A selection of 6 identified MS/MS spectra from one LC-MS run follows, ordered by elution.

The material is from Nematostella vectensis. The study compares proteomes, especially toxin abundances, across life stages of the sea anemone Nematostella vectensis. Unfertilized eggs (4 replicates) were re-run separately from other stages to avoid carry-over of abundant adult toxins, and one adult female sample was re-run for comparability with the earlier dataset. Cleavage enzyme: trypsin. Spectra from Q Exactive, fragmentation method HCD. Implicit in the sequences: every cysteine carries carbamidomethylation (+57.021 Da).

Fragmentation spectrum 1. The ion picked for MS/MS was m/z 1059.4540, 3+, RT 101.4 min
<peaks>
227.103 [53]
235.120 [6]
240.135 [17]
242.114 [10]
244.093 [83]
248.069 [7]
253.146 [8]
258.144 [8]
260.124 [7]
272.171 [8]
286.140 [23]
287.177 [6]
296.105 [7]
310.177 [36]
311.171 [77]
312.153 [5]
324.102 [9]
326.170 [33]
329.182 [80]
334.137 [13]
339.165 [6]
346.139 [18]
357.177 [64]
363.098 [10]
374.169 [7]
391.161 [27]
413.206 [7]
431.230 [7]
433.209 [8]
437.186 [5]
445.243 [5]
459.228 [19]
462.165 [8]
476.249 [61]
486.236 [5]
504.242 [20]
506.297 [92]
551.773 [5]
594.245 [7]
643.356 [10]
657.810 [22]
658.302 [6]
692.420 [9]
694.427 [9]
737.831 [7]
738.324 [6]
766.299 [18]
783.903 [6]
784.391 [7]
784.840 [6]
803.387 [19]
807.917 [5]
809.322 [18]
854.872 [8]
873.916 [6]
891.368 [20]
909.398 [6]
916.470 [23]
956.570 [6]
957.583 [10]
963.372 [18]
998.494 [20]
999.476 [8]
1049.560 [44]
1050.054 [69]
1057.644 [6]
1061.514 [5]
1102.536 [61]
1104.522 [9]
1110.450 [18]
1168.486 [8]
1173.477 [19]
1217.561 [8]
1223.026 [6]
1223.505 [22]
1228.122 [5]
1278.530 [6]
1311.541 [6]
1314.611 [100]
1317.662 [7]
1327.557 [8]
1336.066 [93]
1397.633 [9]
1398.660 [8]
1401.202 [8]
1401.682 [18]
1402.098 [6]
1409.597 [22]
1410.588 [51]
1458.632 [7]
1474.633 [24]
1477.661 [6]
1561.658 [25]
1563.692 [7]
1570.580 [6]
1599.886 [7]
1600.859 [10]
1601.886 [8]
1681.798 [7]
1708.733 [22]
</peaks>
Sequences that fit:
- ADGIFPEVSTCSSDFSCPDGELCHPVYK via the M+2 peak [near certain]
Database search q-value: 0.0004; Measured neutral mass: 3175.340 Da (M+2 peak)
Peak assignments:
m/z 227.10: internal-PE
m/z 235.12: internal-HP
m/z 244.09: b3
m/z 248.07: internal-CS
m/z 286.14: internal-DGI
m/z 310.18: y2
m/z 326.17: internal-PEV
m/z 329.18: a4
m/z 339.17: b4-H2O
m/z 357.18: b4
m/z 374.17: internal-FPE
m/z 413.21: internal-PEVS
m/z 433.21: internal-DGIF
m/z 476.25: a5
m/z 486.24: b5-H2O
m/z 504.24: b5
m/z 506.30: y4
m/z 551.77: y9++
m/z 643.36: y5
m/z 657.81: y11++
m/z 737.83: y12++
m/z 803.39: y6
m/z 854.87: y14++
m/z 916.47: y7
m/z 999.48: b10-H2O
m/z 1102.54: y9
m/z 1173.48: y20++
m/z 1217.56: y10
m/z 1223.03: y21++
m/z 1278.53: y22-H2O++
m/z 1314.61: y11
m/z 1327.56: y23-NH3++
m/z 1336.07: y23++
m/z 1409.60: y24++
m/z 1474.63: y12
m/z 1561.66: y13
m/z 1708.73: y14

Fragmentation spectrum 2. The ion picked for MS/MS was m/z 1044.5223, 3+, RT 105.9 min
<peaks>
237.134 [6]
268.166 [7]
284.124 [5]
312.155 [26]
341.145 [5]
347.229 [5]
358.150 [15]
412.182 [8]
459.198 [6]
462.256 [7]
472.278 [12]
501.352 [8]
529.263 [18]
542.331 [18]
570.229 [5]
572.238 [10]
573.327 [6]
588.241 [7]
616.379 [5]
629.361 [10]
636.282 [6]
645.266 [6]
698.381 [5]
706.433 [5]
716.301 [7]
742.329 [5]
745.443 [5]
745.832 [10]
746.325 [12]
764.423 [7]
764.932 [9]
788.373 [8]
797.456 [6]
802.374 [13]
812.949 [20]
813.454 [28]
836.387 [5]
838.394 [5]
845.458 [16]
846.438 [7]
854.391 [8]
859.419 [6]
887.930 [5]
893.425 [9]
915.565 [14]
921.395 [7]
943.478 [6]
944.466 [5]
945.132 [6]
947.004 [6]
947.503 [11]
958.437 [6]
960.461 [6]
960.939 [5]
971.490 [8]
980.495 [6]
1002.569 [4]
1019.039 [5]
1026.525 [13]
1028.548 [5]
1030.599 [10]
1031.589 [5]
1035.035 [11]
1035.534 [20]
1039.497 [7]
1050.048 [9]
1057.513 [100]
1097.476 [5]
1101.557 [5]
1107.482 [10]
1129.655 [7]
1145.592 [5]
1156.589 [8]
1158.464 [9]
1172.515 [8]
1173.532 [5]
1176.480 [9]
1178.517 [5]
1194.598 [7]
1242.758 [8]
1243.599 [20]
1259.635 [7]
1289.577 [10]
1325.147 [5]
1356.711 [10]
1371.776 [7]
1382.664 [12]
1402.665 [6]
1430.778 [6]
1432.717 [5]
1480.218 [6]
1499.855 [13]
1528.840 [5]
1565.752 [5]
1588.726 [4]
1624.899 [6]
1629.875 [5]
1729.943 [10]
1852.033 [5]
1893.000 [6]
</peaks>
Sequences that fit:
- VAPVDMESTTPFRDNIISVPDSESPAGLGK via the M+2 peak [very likely]
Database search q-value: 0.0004; Measured neutral mass: 3130.545 Da (M+2 peak)
Peak assignments:
m/z 268.17: b3
m/z 312.16: internal-PVD
m/z 529.26: y11++
m/z 542.33: y6
m/z 572.24: internal-PVDME
m/z 629.36: y7
m/z 960.46: y10
m/z 1039.50: y11-H2O
m/z 1050.05: y20++
m/z 1057.51: y11
m/z 1156.59: y12
m/z 1194.60: y23++
m/z 1243.60: y13
m/z 1356.71: y14
m/z 1480.22: y28++

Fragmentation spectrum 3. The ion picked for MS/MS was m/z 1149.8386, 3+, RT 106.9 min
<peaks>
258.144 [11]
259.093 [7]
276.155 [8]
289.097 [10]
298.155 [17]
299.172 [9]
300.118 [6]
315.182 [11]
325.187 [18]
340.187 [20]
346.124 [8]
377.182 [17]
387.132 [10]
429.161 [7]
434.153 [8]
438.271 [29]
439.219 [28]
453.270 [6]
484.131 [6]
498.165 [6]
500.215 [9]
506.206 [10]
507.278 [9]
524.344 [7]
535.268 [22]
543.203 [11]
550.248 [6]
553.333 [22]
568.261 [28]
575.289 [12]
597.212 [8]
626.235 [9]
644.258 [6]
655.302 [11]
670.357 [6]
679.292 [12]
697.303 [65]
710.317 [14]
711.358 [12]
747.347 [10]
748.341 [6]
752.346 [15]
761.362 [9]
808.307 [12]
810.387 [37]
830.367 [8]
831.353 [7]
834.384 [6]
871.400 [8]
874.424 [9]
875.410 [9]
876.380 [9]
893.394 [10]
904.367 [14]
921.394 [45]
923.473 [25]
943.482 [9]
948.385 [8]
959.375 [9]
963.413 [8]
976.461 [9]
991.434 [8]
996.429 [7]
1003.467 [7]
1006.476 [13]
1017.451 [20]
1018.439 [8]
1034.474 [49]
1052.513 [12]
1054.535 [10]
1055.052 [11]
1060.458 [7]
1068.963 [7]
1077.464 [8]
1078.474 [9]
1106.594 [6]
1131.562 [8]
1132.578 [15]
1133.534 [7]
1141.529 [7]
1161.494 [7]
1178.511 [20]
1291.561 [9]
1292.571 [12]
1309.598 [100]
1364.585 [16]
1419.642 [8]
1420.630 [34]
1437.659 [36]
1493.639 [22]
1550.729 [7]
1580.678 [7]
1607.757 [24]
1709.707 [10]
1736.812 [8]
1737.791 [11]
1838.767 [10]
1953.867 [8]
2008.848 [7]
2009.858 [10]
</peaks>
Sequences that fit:
- WKGYPDSENTWESEEGLQCPELIEEYEK via the M+2 peak [near certain]
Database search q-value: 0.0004; Measured neutral mass: 3446.494 Da (M+2 peak)
Peak assignments:
m/z 258.14: y2-H2O
m/z 259.09: internal-EE
m/z 276.16: y2
m/z 289.10: internal-QC
m/z 298.16: b2-NH3
m/z 299.17: internal-GLQ
m/z 300.12: internal-PDS
m/z 315.18: b2
m/z 340.19: internal-PEL
m/z 346.12: internal-ESE
m/z 387.13: internal-CPE
m/z 429.16: internal-PDSE
m/z 439.22: y3
m/z 453.27: internal-PELI
m/z 500.22: internal-CPEL
m/z 535.27: b4
m/z 543.20: internal-PDSEN
m/z 550.25: y4-H2O
m/z 568.26: y4
m/z 575.29: y9++
m/z 655.30: y10++
m/z 679.29: y5-H2O
m/z 697.30: y5
m/z 711.36: internal-PELIEE
m/z 747.35: b6
m/z 810.39: y6
m/z 834.38: b7
m/z 923.47: y7
m/z 948.39: b16++
m/z 963.41: b8
m/z 996.43: b17-NH3++
m/z 1052.51: y8
m/z 1068.96: b18++
m/z 1077.46: b9
m/z 1078.47: b9 M+1
m/z 1131.56: y9-H2O
m/z 1161.49: b10-NH3
m/z 1178.51: b10
m/z 1292.57: y10-NH3
m/z 1309.60: y10
m/z 1364.59: b11
m/z 1419.64: y11-H2O
m/z 1420.63: y11-NH3
m/z 1437.66: y11
m/z 1493.64: b12
m/z 1550.73: y12
m/z 1580.68: b13
m/z 1607.76: y13
m/z 1709.71: b14
m/z 1736.81: y14
m/z 1838.77: b15
m/z 2008.85: b17
m/z 2009.86: b17 M+1

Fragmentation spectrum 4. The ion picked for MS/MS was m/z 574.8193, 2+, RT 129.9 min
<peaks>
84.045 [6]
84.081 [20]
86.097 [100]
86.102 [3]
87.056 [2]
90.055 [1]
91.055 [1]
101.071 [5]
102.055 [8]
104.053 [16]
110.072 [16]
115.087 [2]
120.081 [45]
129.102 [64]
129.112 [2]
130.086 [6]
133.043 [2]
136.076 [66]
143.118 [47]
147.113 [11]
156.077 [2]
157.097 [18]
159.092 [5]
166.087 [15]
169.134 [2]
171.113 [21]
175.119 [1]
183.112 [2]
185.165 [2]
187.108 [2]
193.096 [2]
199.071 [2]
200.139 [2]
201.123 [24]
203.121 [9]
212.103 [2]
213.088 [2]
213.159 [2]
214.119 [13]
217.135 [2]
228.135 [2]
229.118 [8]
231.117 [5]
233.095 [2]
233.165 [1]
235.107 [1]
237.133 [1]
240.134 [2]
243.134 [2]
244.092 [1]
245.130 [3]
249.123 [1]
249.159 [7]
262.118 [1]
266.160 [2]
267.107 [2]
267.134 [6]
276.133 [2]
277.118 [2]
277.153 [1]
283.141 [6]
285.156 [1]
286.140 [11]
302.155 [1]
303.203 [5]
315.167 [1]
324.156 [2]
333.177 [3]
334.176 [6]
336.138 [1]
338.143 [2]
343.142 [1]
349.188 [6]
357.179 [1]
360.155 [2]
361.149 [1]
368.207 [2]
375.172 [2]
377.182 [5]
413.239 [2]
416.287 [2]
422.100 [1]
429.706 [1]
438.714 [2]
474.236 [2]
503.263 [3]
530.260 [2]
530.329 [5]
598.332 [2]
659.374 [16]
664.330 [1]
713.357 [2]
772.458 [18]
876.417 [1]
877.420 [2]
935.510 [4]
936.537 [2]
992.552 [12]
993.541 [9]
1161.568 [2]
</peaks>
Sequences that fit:
- [+43.0058]-LGYLENLGVK [very likely]
Precursor error: +0.3 ppm; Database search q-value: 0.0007; Measured neutral mass: 1147.624 Da
Peak assignments:
m/z 84.05: immonium E-H2O
m/z 84.08: immonium K-NH3
m/z 86.10: immonium L/I
m/z 87.06: immonium N
m/z 102.06: immonium E
m/z 129.10: a1
m/z 130.09: y1-NH3
m/z 136.08: immonium Y
m/z 143.12: internal-LG-CO
m/z 147.11: y1
m/z 157.10: b1
m/z 171.11: internal-LG
m/z 200.14: internal-NL-CO
m/z 214.12: b2
m/z 228.14: internal-NL
m/z 243.13: internal-LE
m/z 244.09: internal-EN
m/z 249.16: internal-YL-CO
m/z 277.15: internal-YL
m/z 285.16: internal-NLG
m/z 303.20: y3
m/z 334.18: internal-GYL
m/z 349.19: a3
m/z 357.18: internal-LEN
m/z 377.18: b3
m/z 416.29: y4
m/z 530.33: y5
m/z 659.37: y6
m/z 772.46: y7
m/z 992.55: y9

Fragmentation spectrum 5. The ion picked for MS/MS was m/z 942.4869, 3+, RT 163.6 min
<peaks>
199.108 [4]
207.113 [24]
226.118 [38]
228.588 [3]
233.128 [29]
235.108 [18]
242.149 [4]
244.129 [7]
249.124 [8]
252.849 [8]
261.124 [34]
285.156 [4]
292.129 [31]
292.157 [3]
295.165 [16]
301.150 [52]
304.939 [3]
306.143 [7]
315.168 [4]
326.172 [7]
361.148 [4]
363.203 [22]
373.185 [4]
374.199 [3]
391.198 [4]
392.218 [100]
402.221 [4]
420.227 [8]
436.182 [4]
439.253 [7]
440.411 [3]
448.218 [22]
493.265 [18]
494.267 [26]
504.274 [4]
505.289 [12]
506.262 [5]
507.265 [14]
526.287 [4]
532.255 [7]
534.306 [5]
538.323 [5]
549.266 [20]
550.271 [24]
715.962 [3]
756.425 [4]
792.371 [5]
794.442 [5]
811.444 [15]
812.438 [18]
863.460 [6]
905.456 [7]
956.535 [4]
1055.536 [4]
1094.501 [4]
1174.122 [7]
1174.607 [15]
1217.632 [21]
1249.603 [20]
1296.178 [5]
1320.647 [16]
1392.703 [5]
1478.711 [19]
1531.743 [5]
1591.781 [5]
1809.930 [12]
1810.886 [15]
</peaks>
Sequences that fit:
- YAGVSPLDLVFAISAAGVDDTLDQMKK via the M+1 peak [very likely]
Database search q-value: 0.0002; Measured neutral mass: 2824.439 Da (M+1 peak)
Peak assignments:
m/z 207.11: a2
m/z 226.12: internal-GVS-H2O
m/z 235.11: b2
m/z 244.13: internal-GVS
m/z 292.13: b3
m/z 315.17: internal-AGVS
m/z 326.17: internal-PLD
m/z 363.20: a4
m/z 373.19: b4-H2O
m/z 391.20: b4
m/z 439.25: internal-PLDL
m/z 534.31: y4
m/z 538.32: internal-PLDLV
m/z 863.46: y7
m/z 905.46: y17++
m/z 1174.12: y22++
m/z 1217.63: y23++
m/z 1249.60: y11
m/z 1320.65: y12
m/z 1478.71: y14

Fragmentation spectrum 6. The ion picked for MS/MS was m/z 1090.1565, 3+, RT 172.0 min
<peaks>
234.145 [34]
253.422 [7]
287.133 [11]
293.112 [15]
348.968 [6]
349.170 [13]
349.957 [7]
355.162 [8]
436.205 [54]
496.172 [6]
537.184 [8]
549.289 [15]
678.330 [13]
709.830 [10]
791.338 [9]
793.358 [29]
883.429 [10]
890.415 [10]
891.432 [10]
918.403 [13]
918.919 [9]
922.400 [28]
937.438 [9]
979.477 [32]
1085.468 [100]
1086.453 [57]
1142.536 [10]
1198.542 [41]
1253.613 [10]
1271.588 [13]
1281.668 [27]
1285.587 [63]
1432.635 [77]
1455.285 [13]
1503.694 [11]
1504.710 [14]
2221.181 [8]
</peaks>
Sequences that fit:
- VGFSTSETVAYEFMSQAFSIYEDEISDSK via the M+1 peak [near certain]
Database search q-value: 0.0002; Measured neutral mass: 3267.448 Da (M+1 peak)
Peak assignments:
m/z 234.15: y2
m/z 287.13: internal-SQA
m/z 293.11: internal-YE
m/z 349.17: y3
m/z 436.21: y4
m/z 537.18: internal-YEDE
m/z 549.29: y5
m/z 678.33: y6
m/z 793.36: y7
m/z 890.42: b9-H2O
m/z 922.40: y8
m/z 979.48: b10
m/z 1085.47: y9
m/z 1142.54: b11
m/z 1198.54: y10
m/z 1271.59: b12
m/z 1285.59: y11
m/z 1432.64: y12
m/z 1503.69: y13
m/z 1504.71: y13 M+1